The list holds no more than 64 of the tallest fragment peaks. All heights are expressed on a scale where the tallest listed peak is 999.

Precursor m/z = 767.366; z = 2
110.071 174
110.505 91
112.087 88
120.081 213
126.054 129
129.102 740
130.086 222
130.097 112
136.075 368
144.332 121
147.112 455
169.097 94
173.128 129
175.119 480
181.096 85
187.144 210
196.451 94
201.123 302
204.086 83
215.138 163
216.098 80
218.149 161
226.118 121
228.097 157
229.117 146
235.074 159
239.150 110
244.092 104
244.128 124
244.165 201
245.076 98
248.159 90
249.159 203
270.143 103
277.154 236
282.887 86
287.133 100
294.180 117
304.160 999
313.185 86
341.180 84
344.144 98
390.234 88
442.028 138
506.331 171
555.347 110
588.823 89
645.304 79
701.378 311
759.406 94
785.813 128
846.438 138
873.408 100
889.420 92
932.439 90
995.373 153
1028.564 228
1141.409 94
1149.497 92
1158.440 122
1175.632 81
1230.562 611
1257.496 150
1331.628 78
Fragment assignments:
112.09,imm. R-NH3
175.12,y1
239.15,b2-NH3
287.13,y2-NH3
304.16,y2
645.30,b5
873.41,b7
889.42,y7
1149.50,y9
1230.56,b10
Best hit: VREMEVELEDER [90%]
PTMs: none; Intensity explained: 24%; Bonds covered: 5 of 11; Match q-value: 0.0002; From protein: Myosin-9 (MYH9, A0A671YDP7); Residues: 1617-1628; Species: Sparus aurata; Neutral mass: 1532.717 Da; Order taken from the database: V1-E3, M4-E5, V6-E7, L8-D10

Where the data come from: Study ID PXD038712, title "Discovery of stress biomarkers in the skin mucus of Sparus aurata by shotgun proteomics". Origin (species): Sparus aurata. Experimental condition: material: skin mucus; treatment: hypoxia. For digestion, trypsin was used. Instrument used: Q Exactive.